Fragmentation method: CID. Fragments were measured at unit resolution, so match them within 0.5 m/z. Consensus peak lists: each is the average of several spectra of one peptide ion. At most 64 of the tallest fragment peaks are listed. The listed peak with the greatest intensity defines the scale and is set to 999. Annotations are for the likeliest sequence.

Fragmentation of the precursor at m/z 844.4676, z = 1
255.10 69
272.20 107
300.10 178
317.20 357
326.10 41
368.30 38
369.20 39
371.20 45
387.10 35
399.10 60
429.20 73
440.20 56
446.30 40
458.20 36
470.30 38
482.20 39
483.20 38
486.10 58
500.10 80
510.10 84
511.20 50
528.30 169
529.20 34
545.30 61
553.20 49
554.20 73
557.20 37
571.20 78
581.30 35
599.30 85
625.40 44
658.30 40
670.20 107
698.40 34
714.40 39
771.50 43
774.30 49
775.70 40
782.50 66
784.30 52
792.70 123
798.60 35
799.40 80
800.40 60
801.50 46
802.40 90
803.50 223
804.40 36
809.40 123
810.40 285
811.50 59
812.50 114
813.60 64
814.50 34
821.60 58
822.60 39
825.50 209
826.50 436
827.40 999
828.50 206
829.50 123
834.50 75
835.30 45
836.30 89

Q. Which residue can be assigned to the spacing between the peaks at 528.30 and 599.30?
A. Subtraction gives 71.00, which matches the residue mass of alanine (A) (71.04).

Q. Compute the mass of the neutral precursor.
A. With 1.00728 as the proton mass, (m/z − 1.00728) × 1 = 843.460 Da.

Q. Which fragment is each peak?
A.
m/z 317.20: y3 +AAR
m/z 528.30: b4
m/z 599.30: b5 +A
m/z 670.20: b6 +A
m/z 272.20: a2
m/z 371.20: a3
m/z 300.10: b2 or y3-NH3
m/z 826.50: precursor-H2O
m/z 827.40: precursor-NH3
m/z 529.20: b4 13C

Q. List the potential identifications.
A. WIVEAAR
How sure: almost certain
Lower-ranked matches: nothing close

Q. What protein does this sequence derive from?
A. Small ribosomal subunit protein uS7 (rpsG, P02359), residues 103 to 109.

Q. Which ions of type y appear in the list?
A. y3.

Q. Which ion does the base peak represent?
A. You are looking at precursor-NH3 at m/z 827.40, which corresponds to the whole peptide after loss of ammonia.